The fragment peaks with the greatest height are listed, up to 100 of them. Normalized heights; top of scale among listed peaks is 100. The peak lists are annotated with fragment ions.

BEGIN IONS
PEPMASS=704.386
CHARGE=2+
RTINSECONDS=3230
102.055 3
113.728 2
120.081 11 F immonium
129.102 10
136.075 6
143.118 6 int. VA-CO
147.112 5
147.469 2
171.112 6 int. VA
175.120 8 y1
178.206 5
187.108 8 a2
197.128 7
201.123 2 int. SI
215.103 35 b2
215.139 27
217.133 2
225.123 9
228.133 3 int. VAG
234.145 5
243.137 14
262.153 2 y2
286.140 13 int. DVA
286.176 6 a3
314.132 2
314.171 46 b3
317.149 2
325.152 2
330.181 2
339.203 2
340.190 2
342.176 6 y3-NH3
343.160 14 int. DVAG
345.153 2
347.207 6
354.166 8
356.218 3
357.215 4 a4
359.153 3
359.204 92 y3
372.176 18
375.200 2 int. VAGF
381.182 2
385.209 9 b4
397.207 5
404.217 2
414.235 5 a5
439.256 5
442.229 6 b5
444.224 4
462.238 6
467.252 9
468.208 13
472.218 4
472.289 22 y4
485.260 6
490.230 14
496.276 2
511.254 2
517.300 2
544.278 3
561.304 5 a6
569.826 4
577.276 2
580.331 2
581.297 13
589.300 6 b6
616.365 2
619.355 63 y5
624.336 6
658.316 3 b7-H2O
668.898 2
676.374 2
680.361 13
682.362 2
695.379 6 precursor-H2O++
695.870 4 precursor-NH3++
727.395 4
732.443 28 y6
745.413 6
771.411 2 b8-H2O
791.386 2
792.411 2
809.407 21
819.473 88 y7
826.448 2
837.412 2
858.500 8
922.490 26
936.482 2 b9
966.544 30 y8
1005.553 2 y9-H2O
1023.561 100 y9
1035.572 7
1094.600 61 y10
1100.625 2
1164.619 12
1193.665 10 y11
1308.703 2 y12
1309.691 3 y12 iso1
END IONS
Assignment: VDVAGFSIFIPSR (99%)
Modified residues: none; Chemical formula: C66H102N16O18; Theoretical neutral mass: 1406.7558 Da; Matched intensity: 66%; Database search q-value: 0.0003; Measured neutral mass: 1406.757 Da; Peptide ends: one end was not made by the enzyme; Residues whose order the peaks leave open: none

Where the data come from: Sample conditions: run type: standard; material: synthetic tryptic peptide pool. Spectra were recorded on Orbitrap Fusion ETD using HCD fragmentation. Origin: chemical peptide synthesis.